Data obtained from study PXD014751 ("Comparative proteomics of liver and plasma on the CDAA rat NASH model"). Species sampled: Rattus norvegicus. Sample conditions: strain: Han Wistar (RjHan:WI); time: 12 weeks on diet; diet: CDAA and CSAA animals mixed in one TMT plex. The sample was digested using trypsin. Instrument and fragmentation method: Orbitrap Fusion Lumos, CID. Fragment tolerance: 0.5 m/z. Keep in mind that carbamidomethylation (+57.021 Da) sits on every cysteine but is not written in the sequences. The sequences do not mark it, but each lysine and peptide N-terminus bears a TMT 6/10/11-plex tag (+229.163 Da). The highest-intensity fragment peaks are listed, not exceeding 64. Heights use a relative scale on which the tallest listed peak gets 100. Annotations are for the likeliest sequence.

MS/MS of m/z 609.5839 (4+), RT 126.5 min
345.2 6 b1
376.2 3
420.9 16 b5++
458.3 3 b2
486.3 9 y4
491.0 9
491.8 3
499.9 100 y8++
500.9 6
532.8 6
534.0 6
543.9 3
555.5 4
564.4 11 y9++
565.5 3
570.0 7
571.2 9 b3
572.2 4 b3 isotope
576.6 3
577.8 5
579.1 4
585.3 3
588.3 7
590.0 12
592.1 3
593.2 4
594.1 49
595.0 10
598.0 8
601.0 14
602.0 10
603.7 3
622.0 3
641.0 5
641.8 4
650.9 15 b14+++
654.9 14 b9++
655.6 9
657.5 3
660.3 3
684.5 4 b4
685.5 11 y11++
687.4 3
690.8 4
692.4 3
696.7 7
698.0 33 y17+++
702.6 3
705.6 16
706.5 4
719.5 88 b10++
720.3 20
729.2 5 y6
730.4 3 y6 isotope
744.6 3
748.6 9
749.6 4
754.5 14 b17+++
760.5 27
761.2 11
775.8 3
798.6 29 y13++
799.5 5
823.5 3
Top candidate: DILLRPELEELRNEHSSR
Confidence: 0.99
Alternatives: n/a
Modifications: only the fixed ones
Monoisotopic mass: 2434.3131 Da
Error: -2.7 ppm
Explained intensity: 52%
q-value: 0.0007
From protein: NADH-cytochrome b5 reductase 3 (Cyb5r3, P20070)
Precursor neutral mass: 2434.306 Da
Order taken from the database: P6-E7, L8-E9, L11-R12, N13-E14, H15-S17